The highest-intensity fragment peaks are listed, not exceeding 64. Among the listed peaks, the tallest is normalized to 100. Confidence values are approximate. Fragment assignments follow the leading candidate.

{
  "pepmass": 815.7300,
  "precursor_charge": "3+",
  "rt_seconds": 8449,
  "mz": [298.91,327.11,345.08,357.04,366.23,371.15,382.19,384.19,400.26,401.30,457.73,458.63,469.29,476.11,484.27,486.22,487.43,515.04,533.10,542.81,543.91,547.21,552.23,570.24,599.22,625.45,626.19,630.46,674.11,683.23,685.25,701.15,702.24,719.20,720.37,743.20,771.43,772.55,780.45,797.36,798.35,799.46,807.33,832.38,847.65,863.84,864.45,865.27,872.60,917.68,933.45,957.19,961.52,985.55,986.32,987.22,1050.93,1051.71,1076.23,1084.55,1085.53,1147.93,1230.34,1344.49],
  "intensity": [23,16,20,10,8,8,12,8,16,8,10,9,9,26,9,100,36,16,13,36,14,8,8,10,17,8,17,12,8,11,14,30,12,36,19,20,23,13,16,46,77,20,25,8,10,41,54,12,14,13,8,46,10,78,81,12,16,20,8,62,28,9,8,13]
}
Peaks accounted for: y6 = 630.46; y8 +EL = 872.60; y10 +PD = 1084.55; y10++ = 542.81; y11++ +I = 599.22; y13++ +AT = 685.25; y14++ +D = 743.20; y15++ +E = 807.33; y16++ +L = 864.45; y17++ +W = 957.19; y18++ +G = 985.55; y19++ +M = 1050.93; b4 = 345.08; b5 +M = 476.11; b6 +G = 533.10; b7 +W = 719.20; b8 +L = 832.38; b10 +ED = 1076.23; y4-NH3 = 371.15; y5-H2O = 484.27; y15-H2O++ = 798.35; b4-H2O = 327.11; b6-H2O = 515.04; b7-H2O or y19+++ = 701.15; b7 13C = 720.37; y10 13C = 1085.53
Suggested sequence: N(+0.98)GGDMGWLEDATIPDELKNAGLK
Chance of being right: 0.95
Molecular formula: C105H165N27O38S
Calculated monoisotopic mass: 2444.1530 Da
Error: +6.2 ppm
Share of listed intensity explained: 50%
Protein: Periplasmic chaperone PpiD (ppiD, P0ADY1)
Protein positions: 311-333
Precursor neutral mass: 2444.168 Da

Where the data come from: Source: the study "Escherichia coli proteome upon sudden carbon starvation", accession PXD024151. Species: Escherichia coli. The sample: material: cells. Digestion protease: trypsin. Peptides were fragmented with CID and the spectra were recorded on LTQ Orbitrap Elite. Fragment masses are of low resolution, good to about 0.5 m/z.